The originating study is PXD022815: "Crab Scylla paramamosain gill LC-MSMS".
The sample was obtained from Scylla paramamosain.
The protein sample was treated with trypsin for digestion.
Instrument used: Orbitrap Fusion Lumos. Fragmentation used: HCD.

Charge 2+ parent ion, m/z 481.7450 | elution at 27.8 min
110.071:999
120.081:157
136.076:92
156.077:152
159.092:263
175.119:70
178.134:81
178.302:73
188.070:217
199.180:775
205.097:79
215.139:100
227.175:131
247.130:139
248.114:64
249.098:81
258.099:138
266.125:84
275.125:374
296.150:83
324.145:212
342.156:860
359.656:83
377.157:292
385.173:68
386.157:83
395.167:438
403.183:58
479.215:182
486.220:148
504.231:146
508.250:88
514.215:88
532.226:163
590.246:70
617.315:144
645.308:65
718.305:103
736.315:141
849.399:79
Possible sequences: {"LLEQHHW": "99%"}
Modified residues: none; Calculated mass: 961.4770 Da; Error: -1.6 ppm; Share of listed intensity explained: 73%; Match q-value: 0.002; Precursor neutral mass: 961.475 Da; Specificity: one end was not made by the enzyme
Marked peaks: y1 at 205.097 | y2 at 342.156 | y3 at 479.215 | y5 at 736.315 | y6 at 849.399 | b2 at 227.175 | y2-H2O at 324.145 | y4-NH3 at 590.246 | y5-H2O at 718.305 | y5-H2O²⁺ at 359.656 | a2 at 199.180 | internal-HH-CO at 247.130 | internal-QH at 266.125 | internal-HH at 275.125 | internal-EQH-H2O at 377.157 | internal-EQH at 395.167 | internal-QHH at 403.183 | internal-LEQH at 508.250 | internal-EQHH at 532.226 | H immonium at 110.071 | W immonium at 159.092